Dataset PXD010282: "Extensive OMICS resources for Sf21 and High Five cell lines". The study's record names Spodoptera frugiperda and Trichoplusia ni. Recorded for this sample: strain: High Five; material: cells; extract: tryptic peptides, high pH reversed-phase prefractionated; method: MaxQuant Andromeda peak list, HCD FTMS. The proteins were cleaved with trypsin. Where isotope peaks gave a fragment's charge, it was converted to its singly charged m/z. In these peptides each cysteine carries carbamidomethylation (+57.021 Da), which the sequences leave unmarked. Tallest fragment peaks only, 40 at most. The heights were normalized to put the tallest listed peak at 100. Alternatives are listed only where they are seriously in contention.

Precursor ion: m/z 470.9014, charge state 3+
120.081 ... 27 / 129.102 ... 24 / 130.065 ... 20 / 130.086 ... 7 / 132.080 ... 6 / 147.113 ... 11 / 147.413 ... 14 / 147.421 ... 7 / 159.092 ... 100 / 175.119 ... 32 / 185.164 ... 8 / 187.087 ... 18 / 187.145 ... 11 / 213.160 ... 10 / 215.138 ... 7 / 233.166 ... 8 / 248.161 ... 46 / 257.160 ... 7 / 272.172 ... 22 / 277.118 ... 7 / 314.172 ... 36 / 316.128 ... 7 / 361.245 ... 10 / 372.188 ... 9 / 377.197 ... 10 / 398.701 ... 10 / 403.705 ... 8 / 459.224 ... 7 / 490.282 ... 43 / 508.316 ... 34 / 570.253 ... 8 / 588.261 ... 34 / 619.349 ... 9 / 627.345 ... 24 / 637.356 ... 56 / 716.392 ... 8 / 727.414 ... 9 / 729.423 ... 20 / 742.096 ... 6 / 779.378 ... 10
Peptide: KQDSEWEFLTK
Reliability: 99%
Also possible: none
Modified residues: none
Elemental formula: C64H95N15O21
Bond coverage: 9 of 10
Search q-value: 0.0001
Protein match: Uncharacterized protein LOC113498076 (LOC113498076, A0A7E5VZL8)
Protein positions: 206-216
Taxon: Trichoplusia ni
Order not fixed by the main ion series: K1-Q2
Interpreted peaks:
- 120.081: b2-H2O 2+
- 129.102: y1-H2O
- 130.086: y1-NH3
- 147.113: y1
- 159.092: imm W
- 187.145: int LT-CO
- 215.138: int LT
- 248.161: y2
- 257.160: b2
- 277.118: int EF
- 316.128: int EW
- 361.245: y3
- 372.188: b3
- 403.705: y6-NH3 2+
- 459.224: b4
- 508.316: y4
- 570.253: b5-H2O
- 588.261: b5
- 619.349: y5-H2O
- 637.356: y5